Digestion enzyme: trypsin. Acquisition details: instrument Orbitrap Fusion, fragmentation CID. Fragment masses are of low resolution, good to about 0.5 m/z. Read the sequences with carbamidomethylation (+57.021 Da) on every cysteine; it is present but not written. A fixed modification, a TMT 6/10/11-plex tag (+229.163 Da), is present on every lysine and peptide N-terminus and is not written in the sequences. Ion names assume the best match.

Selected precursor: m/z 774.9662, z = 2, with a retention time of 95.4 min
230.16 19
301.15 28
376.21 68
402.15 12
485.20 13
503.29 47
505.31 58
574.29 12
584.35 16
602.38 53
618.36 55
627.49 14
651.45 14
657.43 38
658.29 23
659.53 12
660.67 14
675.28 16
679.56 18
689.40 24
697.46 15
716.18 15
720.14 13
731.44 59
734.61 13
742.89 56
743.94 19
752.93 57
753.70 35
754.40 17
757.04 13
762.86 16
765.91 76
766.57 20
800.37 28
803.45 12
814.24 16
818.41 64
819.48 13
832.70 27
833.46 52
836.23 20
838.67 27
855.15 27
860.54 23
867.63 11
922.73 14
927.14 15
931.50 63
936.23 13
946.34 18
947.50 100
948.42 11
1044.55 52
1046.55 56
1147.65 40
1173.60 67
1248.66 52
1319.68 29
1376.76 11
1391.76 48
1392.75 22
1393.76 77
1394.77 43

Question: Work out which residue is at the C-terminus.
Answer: It is lysine (K).

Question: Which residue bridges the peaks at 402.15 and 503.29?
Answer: A residue mass of 101.05, that of threonine (T), matches the observed gap of 101.14.

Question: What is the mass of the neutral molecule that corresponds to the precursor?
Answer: Computed: 1547.918 Da. Method: (m/z − 1.00728) × 2.

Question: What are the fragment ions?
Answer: [(376.21, "y1 +K"), (505.31, "y2 +E"), (618.36, "y3 +I"), (731.44, "y4 +I"), (860.54, "y5 +E"), (947.50, "y6 +S"), (1046.55, "y7 +V"), (1147.65, "y8 +T"), (1248.66, "y9 +T"), (301.15, "b1 +A"), (402.15, "b2 +T"), (503.29, "b3 +T"), (602.38, "b4 +V"), (689.40, "b5 +S"), (818.41, "b6 +E"), (931.50, "b7 +I"), (1044.55, "b8 +I"), (1173.60, "b9 +E"), (485.20, "b3-H2O"), (584.35, "b4-H2O"), (800.37, "b6-H2O"), (574.29, "a4 or y8(2+)"), (765.91, "prec-H2O(2+)"), (819.48, "b6 isotope"), (948.42, "y6 isotope")]

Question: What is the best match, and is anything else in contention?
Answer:
#1 ATTVSEIIEK (very strong, 99%)

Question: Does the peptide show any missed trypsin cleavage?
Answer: Missed sites: 0.

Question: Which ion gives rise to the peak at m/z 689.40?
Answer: The peak at m/z 689.40 comes from b5, that is, the first 5 residues (ATTVS), charge 1+.

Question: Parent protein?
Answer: Long-chain-fatty-acid--CoA ligase ACSBG1 (ACSBG1, Q96GR2), residues 643 to 652.

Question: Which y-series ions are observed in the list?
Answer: y1, y2, y3, y4, y5, y6, y7, y8 and y9.